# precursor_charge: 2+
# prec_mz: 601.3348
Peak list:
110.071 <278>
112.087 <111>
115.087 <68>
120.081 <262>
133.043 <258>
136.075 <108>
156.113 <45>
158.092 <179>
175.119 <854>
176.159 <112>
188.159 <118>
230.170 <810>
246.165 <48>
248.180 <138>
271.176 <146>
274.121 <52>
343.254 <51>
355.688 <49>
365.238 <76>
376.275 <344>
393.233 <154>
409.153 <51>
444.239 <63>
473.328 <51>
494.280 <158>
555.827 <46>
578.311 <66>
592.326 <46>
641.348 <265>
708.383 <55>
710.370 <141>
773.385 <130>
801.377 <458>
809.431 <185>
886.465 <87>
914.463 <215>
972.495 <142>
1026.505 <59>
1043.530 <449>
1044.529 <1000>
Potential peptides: {"[+229.1629]-YTFC[+57.0215]LLR": "99%"}
Modifications: a TMT 6/10/11-plex tag on the N-terminus and carbamidomethylation on C4
Chemical formula: C53[13C]4H89N12[15N]O13S
Explained intensity: 58%
Backbone bonds with an ion: 6 of 6
Organism: Nematostella vectensis
Order not fixed by the main ion series: none
Assignments: imm. R-NH3 = 112.087, imm. F = 120.081, imm. C(cam) = 133.043, imm. Y = 136.075, y1-NH3 = 158.092, y1 = 175.119, tag ion = 230.170, y2-NH3 = 271.176, a1 = 365.238, b1 = 393.233, internal TFC[+57.0215] = 409.153, b2 = 494.280, parent-H2O²⁺ = 592.326, b3 = 641.348, y5 = 708.383, a4 = 773.385, b4 = 801.377, y6 = 809.431, a5 = 886.465, b5 = 914.463

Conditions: The sample is from Nematostella vectensis. Sample details: material: decellularized mesoglea (extracellular matrix). Enzymatic digestion was performed using trypsin. Acquired on Q Exactive.